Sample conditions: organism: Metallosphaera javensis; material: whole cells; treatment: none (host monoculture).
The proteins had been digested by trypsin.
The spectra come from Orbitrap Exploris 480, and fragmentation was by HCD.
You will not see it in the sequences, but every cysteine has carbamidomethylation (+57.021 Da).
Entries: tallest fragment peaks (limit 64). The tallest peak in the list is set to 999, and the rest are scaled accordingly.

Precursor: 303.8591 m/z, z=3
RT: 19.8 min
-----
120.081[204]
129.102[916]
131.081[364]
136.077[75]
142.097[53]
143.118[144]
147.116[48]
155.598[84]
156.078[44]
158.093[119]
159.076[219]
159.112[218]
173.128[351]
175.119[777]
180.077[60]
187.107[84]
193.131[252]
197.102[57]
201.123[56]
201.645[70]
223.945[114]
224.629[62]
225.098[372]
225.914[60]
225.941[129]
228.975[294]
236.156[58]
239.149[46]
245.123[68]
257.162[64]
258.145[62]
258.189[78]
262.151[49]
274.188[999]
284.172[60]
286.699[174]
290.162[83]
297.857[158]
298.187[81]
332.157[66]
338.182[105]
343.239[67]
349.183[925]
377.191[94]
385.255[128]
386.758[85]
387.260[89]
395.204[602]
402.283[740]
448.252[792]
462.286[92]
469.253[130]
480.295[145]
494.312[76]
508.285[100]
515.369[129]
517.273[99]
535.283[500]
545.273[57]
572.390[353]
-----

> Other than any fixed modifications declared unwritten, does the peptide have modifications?
No modifications to list.

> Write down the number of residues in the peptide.
Peptide length = 8 residues.

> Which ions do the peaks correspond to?
175.119 y1, 274.188 y2, 402.283 y3, 201.645 y3++, 515.369 y4, 258.189 y4++, 572.390 y5, 286.699 y5++, 343.239 y6++, 386.758 y7++, 225.098 b2, 338.182 b3, 395.204 b4, 508.285 b5, 158.093 y1-NH3, 257.162 y2-NH3, 385.255 y3-NH3, 193.131 y3-NH3++, 377.191 b4-H2O, 197.102 a2, 480.295 a5, 297.857 precursor-H2O+++, 298.187 precursor-NH3+++, 173.128 int. SL-CO, 201.123 int. SL, 258.145 int. SLG

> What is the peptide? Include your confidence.
HSLGLKVR (confidence 99%)